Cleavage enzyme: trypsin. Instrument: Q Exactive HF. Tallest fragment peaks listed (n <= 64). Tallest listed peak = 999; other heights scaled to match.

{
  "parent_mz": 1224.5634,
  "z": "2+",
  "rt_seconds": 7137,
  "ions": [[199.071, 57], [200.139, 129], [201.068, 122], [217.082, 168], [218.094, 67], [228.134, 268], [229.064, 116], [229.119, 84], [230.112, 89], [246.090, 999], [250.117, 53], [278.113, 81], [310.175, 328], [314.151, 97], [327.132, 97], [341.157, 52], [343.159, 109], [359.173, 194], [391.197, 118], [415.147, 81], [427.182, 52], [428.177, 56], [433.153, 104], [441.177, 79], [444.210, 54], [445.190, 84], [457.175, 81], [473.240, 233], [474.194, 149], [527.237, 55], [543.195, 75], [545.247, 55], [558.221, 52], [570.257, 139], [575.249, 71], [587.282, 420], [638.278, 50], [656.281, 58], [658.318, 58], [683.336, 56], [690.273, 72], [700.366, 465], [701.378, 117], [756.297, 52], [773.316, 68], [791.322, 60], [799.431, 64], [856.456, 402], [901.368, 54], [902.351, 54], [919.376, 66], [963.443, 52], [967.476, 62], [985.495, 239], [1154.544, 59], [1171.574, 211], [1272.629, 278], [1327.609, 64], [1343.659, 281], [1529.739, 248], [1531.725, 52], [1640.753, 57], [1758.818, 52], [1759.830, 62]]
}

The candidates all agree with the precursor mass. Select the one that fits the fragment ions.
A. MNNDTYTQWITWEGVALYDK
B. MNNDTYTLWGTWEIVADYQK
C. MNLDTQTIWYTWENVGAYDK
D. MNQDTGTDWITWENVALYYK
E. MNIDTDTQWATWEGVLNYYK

Pick E, MNIDTDTQWATWEGVLNYYK. The b and y ion matches total 1 for A, 1 for B, 4 for C, 4 for D and 19 for E.

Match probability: 99%
Interpreted peaks: b2 = 246.090; y5 = 700.366; y4 = 587.282; y7 = 856.456; y2 = 310.175; y11 = 1343.659; y10 = 1272.629; NI internal = 228.134; y12 = 1529.739; y8 = 985.495; y3 = 473.240; y9 = 1171.574; b3 = 359.173; DT internal = 217.082; b4 = 474.194; y4-NH3 = 570.257; NI-CO internal = 200.139; LNY internal = 391.197; b2-NH3 = 229.064; NID internal = 343.159; DTDT internal = 433.153; YY internal = 327.132; TQ internal = 230.112; ID internal = 229.119; IDTD internal = 445.190; NY internal = 278.113; b4-NH3 = 457.175; NYY internal = 441.177; b6 = 690.273; b5 = 575.249; b7-H2O = 773.316; a2 = 218.094; b8 = 919.376; y6 = 799.431; y14 13C = 1759.830; y8-H2O = 967.476; b7 = 791.322; y9-NH3 = 1154.544; y13-NH3 = 1640.753; DT-H2O internal = 199.071; y5-NH3 = 683.336; WATW internal = 545.247; b8-NH3 = 902.351; b8-H2O = 901.368; NIDT internal = 444.210; NY-CO internal = 250.117; b5-NH3 = 558.221; y14 = 1758.818